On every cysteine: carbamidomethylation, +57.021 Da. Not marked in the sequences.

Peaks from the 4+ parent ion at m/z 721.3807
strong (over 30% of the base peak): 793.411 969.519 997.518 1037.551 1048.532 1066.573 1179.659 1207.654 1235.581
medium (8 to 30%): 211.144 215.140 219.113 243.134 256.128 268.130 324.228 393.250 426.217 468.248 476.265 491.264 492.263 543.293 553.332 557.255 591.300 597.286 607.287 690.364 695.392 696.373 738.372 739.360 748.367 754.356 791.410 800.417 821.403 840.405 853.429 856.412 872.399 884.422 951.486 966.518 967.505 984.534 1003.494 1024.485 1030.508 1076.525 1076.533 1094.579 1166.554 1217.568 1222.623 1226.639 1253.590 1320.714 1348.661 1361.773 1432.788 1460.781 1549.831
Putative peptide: none found
Observed mass: 2881.494 Da

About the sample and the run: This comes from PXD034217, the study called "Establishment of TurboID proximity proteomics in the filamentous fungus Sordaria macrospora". The sample was prepared from Sordaria macrospora. Conditions of this sample: material: mycelium; medium: Sordaria Westergaard's medium with 50 nM biotin and 40 mg/L arginine; time: 4 days growth; treatment: biotin boost 10 µM, 30 min; extract: biotin affinity purification (Strep-Tactin). enzyme=trypsin. Source instrument: Q Exactive HF. Processing: isotope clusters collapsed and converted to charge 1; other peaks left as measured.